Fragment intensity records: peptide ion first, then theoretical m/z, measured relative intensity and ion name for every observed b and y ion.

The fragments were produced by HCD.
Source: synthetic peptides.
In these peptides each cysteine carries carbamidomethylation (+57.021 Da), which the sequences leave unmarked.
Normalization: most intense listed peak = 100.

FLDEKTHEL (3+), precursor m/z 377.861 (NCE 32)
132.102  92 = y1
261.160  27 = b2
376.187  13 = b3
378.698  21 = y6 2+
398.203  100 = y3
436.211  63 = y7 2+
492.753  17 = y8 2+
499.251  79 = y4
627.346  57 = y5
756.389  32 = y6
871.416  79 = y7

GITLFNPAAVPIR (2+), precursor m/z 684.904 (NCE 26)
175.119  8 = y1
272.160  8 = b3
362.229  2 = y7 2+
385.256  25 = y3
484.324  8 = y4
532.313  9 = b5
555.361  5 = y5
599.851  1 = y11 2+
626.398  1 = y6
646.356  7 = b6
723.451  100 = y7
837.494  17 = y8
885.483  1 = b9
984.551  12 = b10
1097.647  3 = y10
1198.694  2 = y11

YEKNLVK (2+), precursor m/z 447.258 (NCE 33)
147.113  100 = y1
246.181  18 = y2
268.129  4 = b4 2+
293.113  19 = b2
301.205  3 = y5 2+
359.265  12 = y3
421.208  7 = b3
473.308  25 = y4
535.251  22 = b4
601.403  64 = y5
648.335  31 = b5
730.446  50 = y6
747.404  7 = b6

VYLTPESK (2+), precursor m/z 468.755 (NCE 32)
147.113  2 = y1
234.145  29 = y2
263.139  26 = b2
363.187  4 = y3
376.223  2 = b3
460.240  100 = y4
561.288  36 = y5
674.372  50 = y6
837.435  25 = y7

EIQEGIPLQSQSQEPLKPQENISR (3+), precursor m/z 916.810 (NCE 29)
175.119  2 = y1
243.134  3 = b2
262.151  2 = y2
371.193  5 = b3
489.278  3 = y4
500.235  2 = b4
557.257  12 = b5
591.336  2 = y10 2+
670.341  4 = b6
763.402  2 = y13 2+
827.431  2 = y14 2+
843.432  36 = y7
870.947  8 = y15 2+
934.977  5 = y16 2+
971.527  4 = y8
991.519  3 = y17 2+
1040.045  100 = y18 2+
1096.587  4 = y19 2+
1125.098  10 = y20 2+
1181.664  16 = y10
1189.619  8 = y21 2+
1253.648  2 = y22 2+
1310.706  3 = y11
1438.765  1 = y12
1525.797  3 = y13
1740.887  2 = y15